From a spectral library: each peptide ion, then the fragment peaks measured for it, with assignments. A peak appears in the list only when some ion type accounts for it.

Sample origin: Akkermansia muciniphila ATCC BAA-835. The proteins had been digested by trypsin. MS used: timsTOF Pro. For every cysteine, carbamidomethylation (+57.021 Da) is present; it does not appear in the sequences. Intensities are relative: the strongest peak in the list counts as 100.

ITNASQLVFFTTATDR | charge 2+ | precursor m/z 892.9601
1) {287.132, 2} [TNA internal]
2) {311.168, 2} [b3-H2O]
3) {329.184, 7} [b3]
4) {372.225, 1} [a4]
5) {391.196, 4} [y3]
6) {400.217, 10} [b4]
7) {459.252, 2} [a5]
8) {462.229, 6} [y4]
9) {469.239, 4} [b5-H2O]
10) {487.249, 8} [b5]
11) {563.277, 12} [y5]
12) {597.297, 7} [b6-H2O]
13) {598.282, 7} [b6-NH3]
14) {615.307, 21} [b6]
15) {664.324, 16} [y6]
16) {693.348, 4} [y12++]
17) {700.398, 5} [a7]
18) {728.389, 19} [b7]
19) {799.465, 3} [a8]
20) {811.391, 28} [y7]
21) {827.457, 22} [b8]
22) {883.949, 10} [prec-H2O++]
23) {958.459, 40} [y8]
24) {974.529, 4} [b9]
25) {1057.528, 22} [y9]
26) {1121.587, 1} [b10]
27) {1170.612, 8} [y10]
28) {1385.701, 4} [y12]
29) {1570.784, 9} [y14]
30) {1653.815, 3} [y15-H2O]
31) {1671.827, 9} [y15]
32) {1784.914, 100} [prec]
Estimated confidence: almost certain

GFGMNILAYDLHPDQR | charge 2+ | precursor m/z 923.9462
1) {262.120, 3} [b3]
2) {303.114, 2} [GMN internal]
3) {303.177, 5} [y2]
4) {490.174, 2} [b5-NH3]
5) {515.255, 20} [y4]
6) {592.287, 2} [a6]
7) {603.255, 5} [b6-NH3]
8) {620.281, 5} [b6]
9) {652.312, 6} [y5]
10) {705.370, 1} [a7]
11) {716.346, 3} [b7-NH3]
12) {733.361, 3} [b7]
13) {765.399, 5} [y6]
14) {804.409, 2} [b8]
15) {1043.487, 6} [y8]
16) {1082.495, 1} [b10]
17) {1114.524, 5} [y9]
18) {1227.608, 4} [y10]
19) {1642.787, 3} [y14]
20) {1846.884, 100} [prec]
Estimated confidence: almost certain